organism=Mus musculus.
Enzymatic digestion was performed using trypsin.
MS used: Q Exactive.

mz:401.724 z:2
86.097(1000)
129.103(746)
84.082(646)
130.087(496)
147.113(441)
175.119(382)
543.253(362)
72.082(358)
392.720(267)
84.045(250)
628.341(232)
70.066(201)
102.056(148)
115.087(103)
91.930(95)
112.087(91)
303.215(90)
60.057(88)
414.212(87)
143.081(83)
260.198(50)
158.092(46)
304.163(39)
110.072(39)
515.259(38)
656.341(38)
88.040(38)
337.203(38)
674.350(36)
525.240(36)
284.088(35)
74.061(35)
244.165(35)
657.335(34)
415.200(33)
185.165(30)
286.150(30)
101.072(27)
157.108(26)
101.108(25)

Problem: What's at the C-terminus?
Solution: It is lysine (K).

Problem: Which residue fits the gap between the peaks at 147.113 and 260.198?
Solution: They sit 113.085 apart, and that matches leucine or isoleucine (L/I) (residue mass 113.084).

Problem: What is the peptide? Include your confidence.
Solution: REAGEIK
Confidence in the match: 0.95
Not ruled out: none

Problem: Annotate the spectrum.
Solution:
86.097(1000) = Imm-L/I
129.103(746) = y(1)-H2O
84.082(646) = Imm-K-NH3
130.087(496) = y(1)-NH3
147.113(441) = y(1)
175.119(382) = ?
543.253(362) = b(5)
72.082(358) = ?
392.720(267) = precursor-H2O++
84.045(250) = Imm-E-H2O
628.341(232) = y(6)-H2O
70.066(201) = ?
102.056(148) = Imm-E
115.087(103) = ?
91.930(95) = ?
112.087(91) = Imm-R-NH3
303.215(90) = ?
60.057(88) = ?
414.212(87) = b(4)
143.081(83) = ?
260.198(50) = y(2)
158.092(46) = ?
304.163(39) = ?
110.072(39) = ?
515.259(38) = a(5)
656.341(38) = b(6)
88.040(38) = ?
337.203(38) = ?
674.350(36) = ?
525.240(36) = b(5)-H2O
284.088(35) = ?
74.061(35) = ?
244.165(35) = ?
657.335(34) = ?
415.200(33) = ?
185.165(30) = ?
286.150(30) = b(2)
101.072(27) = ?
157.108(26) = ?
101.108(25) = Imm-K

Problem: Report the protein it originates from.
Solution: Ubiquitin carboxyl-terminal hydrolase 45 (Usp45, Q8K387), residues 173 to 179.

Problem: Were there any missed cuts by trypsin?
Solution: 1: after R1.

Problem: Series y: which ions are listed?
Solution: y1 and y2.

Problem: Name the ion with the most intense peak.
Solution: m/z 86.097 is Imm-L/I: the immonium ion of leucine or isoleucine.